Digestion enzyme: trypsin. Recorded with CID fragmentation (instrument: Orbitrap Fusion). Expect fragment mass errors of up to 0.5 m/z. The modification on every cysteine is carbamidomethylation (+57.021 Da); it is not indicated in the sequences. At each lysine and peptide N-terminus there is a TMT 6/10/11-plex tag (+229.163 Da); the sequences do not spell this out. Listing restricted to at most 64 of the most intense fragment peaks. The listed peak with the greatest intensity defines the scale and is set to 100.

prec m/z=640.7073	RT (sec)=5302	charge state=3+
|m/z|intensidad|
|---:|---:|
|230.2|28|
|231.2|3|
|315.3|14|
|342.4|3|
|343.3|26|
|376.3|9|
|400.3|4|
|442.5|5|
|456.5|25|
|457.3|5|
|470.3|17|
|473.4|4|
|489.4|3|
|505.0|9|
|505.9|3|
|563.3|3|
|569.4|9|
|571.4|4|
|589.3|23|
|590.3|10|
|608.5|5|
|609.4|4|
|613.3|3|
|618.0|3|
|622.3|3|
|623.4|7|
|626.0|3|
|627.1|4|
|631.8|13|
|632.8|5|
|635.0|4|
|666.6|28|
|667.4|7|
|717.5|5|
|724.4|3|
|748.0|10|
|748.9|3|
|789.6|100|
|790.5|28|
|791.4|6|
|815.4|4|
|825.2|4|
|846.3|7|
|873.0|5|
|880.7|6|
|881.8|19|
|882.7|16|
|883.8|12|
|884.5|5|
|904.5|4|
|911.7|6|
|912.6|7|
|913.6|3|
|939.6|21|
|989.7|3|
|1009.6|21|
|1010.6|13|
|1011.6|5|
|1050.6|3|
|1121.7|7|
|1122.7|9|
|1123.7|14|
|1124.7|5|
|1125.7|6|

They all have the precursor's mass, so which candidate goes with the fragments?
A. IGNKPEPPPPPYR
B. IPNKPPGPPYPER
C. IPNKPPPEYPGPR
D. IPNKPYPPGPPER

Selected: C, IPNKPPPEYPGPR.

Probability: 0.99
Annotation:
589.3	y5
815.4	y7
912.6	y8
1009.6	y9
789.6	y12 2+
343.3	b1
911.7	b4
505.0	b5 2+
666.6	b8 2+
748.0	b9 2+
825.2	b11 2+
571.4	y5-H2O
315.3	a1
456.5	b4 2+ or y10 3+
590.3	y5 M+1
913.6	y8 M+1
1010.6	y9 M+1